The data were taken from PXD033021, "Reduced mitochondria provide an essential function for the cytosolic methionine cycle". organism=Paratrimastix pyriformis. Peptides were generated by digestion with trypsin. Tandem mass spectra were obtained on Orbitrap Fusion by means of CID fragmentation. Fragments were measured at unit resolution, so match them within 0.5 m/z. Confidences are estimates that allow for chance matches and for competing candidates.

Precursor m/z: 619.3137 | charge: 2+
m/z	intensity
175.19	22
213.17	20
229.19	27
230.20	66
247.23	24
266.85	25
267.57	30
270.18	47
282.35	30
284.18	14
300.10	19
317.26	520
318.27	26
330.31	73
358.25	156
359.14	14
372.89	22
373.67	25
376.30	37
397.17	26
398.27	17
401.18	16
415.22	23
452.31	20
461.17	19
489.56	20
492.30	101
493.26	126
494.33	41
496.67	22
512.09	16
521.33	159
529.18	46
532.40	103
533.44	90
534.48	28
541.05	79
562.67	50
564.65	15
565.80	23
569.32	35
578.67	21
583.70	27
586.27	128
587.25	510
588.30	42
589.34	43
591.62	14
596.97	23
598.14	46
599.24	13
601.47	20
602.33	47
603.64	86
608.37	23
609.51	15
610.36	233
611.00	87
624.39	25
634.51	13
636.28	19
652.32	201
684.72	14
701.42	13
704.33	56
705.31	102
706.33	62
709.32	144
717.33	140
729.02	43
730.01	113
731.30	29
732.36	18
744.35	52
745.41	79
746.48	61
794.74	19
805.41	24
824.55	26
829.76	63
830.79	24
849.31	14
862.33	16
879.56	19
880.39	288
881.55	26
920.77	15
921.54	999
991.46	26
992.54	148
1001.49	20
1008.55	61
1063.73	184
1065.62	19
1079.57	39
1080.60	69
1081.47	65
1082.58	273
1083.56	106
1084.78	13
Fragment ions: {"y1 +R": 175.19, "y3 +AA": 317.26, "y6 +GPD": 586.27, "y7 +M": 717.33, "y8 +Y": 880.39, "b1 +[TMT6plex]-Q": 358.25, "b2 +Y": 521.33, "b3 +M": 652.32, "b4 +G": 709.32, "b6 +PD": 921.54, "b7 +A": 992.54, "y2-NH3": 229.19, "y4-NH3": 415.22, "y6-NH3": 569.32, "a1": 330.31, "a2": 493.26, "a3": 624.39, "p-H2O^2": 610.36, "b1+i": 359.14, "y8+i": 881.55}
Sequences that fit:
1. [TMT6plex]-QYMGPDAAR	99%
Modifications: a TMT 6/10/11-plex tag on the N-terminus; Formula: C50[13C]4H85N14[15N]O16S; Calculated mass: 1236.6124 Da; Cleavages seen: 7 of 8; Protein: Ankyrin repeat protein (PAPYR_10338, A0ABQ8U654); Position in protein: 65-73; Cleavage: one end was not made by the enzyme; Order taken from the database: P5-D6